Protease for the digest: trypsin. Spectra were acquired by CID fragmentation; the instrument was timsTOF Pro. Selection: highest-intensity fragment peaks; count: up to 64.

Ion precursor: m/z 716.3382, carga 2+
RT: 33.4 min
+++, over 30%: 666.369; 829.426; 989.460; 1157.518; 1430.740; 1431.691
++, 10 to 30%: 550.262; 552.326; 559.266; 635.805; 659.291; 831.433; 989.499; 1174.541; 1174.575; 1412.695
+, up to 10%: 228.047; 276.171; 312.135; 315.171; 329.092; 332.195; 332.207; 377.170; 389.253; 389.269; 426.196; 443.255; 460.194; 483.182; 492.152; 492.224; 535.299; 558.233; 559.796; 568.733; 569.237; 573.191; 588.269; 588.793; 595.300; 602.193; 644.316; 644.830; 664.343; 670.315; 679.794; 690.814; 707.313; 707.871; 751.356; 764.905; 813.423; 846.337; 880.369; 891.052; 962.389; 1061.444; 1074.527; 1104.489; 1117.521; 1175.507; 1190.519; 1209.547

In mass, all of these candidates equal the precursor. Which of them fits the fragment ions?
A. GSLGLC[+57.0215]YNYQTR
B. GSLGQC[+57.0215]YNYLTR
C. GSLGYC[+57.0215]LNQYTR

B (GSLGQC[+57.0215]YNYLTR). Counting the matched b and y ions gives 7 for A, 11 for B and 7 for C.

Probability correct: 0.99
Peaks accounted for: y2 at 276.17, b4 at 315.17, y3 at 389.25, b5-NH3 at 426.20, y4-NH3 at 535.30, y8-H2O²⁺ at 550.26, y4 at 552.33, y8²⁺ at 559.27, y10-NH3²⁺ at 635.81, y10²⁺ at 644.32, y5 at 666.37, y6 at 829.43, b8 at 880.37, y7 at 989.46, y8 at 1117.52, y9-NH3 at 1157.52, y9 at 1174.54, p at 1431.69